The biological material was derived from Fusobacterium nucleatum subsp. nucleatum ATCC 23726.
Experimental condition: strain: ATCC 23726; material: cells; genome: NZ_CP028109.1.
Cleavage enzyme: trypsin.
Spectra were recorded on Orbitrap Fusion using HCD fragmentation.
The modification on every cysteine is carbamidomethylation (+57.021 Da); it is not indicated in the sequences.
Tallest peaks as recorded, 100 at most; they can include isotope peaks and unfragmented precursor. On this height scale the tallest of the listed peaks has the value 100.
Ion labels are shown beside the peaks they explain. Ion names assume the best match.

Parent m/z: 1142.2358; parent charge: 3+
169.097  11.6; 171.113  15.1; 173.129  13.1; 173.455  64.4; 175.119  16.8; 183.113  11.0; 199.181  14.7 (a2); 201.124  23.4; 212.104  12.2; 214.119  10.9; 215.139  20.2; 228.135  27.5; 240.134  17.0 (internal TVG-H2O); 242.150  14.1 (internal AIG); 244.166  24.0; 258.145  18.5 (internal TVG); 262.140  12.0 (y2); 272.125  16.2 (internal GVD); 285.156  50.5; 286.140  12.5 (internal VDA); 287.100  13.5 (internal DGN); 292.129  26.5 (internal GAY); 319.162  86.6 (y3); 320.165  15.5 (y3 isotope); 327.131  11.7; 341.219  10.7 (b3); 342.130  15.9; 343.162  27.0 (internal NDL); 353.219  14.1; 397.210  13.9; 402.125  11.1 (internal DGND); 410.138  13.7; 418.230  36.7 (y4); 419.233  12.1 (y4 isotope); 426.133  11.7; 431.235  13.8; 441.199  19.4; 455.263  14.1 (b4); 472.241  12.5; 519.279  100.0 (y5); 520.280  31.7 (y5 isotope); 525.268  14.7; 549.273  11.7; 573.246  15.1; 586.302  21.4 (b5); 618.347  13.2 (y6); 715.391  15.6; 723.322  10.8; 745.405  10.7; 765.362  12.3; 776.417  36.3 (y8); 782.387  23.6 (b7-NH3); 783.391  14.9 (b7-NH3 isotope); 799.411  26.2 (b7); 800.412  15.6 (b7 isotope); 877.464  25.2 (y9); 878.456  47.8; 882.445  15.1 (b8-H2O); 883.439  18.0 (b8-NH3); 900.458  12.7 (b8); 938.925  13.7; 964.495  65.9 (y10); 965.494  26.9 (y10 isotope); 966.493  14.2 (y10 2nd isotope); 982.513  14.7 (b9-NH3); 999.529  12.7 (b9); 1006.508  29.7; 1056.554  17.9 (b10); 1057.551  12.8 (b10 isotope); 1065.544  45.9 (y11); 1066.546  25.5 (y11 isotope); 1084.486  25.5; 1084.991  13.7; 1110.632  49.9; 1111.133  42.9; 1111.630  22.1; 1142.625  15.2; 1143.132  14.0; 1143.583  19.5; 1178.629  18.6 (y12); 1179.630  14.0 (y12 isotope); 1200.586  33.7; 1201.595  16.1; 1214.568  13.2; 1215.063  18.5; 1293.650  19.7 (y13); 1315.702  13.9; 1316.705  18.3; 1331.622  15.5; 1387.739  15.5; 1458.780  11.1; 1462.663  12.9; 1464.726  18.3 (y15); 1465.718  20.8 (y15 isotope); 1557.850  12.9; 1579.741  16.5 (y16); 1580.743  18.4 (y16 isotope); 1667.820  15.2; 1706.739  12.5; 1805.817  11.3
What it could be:
1) LINNMNVTVGVDAIGAYVDGNDLTSTGTVTVGDK via the M+1 peak (confidence 65%)
2) LINNMNVTVGVDAIGAYVDGN(deam)DLTSTGTVTVGDK (confidence 25%)
Protein: Outer membrane autotransporter barrel domain protein (HMPREF0397_1639, D5REK4); Position in protein: 2626-2659